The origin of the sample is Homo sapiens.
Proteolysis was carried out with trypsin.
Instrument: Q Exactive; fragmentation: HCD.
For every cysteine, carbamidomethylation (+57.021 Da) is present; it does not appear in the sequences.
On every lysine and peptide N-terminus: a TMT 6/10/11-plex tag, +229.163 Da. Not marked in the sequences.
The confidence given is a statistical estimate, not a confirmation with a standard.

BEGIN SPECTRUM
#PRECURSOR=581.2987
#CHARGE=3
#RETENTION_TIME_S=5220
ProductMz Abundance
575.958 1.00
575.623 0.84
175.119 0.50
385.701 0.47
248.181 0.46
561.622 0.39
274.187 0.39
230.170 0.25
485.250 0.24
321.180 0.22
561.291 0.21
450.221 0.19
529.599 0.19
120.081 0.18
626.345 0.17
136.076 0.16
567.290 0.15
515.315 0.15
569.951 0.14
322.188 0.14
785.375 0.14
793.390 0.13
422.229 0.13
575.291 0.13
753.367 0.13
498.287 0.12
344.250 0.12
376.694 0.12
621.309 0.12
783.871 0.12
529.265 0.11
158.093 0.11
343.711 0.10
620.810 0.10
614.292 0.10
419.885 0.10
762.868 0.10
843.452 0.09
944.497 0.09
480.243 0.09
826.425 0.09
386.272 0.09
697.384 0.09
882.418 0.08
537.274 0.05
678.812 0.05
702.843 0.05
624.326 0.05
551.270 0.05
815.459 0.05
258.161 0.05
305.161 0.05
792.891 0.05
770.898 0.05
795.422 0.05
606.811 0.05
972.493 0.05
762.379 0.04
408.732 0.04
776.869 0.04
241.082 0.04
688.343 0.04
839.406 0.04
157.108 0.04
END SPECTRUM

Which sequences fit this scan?
REQAEEERYFR (0.99)

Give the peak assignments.
| m/z | ion |
|---|---|
| 175.119 | y1 |
| 322.188 | y2 |
| 485.250 | y3 |
| 321.180 | y4 2+ |
| 385.701 | y5 2+ |
| 450.221 | y6 2+ |
| 614.292 | y9 2+ |
| 678.812 | y10 2+ |
| 386.272 | b1 |
| 515.315 | b2 |
| 258.161 | b2 2+ |
| 843.452 | b5 |
| 422.229 | b5 2+ |
| 972.493 | b6 |
| 551.270 | b7 2+ |
| 157.108 | y1-H2O |
| 158.093 | y1-NH3 |
| 305.161 | y2-NH3 |
| 624.326 | y4-NH3 |
| 753.367 | y5-NH3 |
| 376.694 | y5-H2O 2+ |
| 882.418 | y6-NH3 |
| 498.287 | b2-NH3 |
| 626.345 | b3-NH3 |
| 697.384 | b4-NH3 |
| 826.425 | b5-NH3 |
| 620.810 | b8-NH3 2+ |
| 815.459 | a5 |
| 944.497 | a6 |
| 575.291 | parent-H2O 3+ |
| 575.623 | parent-NH3 3+ |
| 120.081 | Imm-F |
| 136.076 | Imm-Y |
| 230.170 | whole tag |
| 575.958 | parent-NH3 3+ iso1 |
| 621.309 | b8-NH3 2+ iso1 |

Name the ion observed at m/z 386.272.
You are looking at b1 at m/z 386.272, which corresponds to the first residue (R), charge 1+.

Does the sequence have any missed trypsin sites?
Missed after R1 and R8; count 2.

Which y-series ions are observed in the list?
y1, y2, y3, y4, y5, y6, y9 and y10.

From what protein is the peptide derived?
ATPase inhibitor, mitochondrial (ATP5IF1, Q9UII2), residues 50 to 60.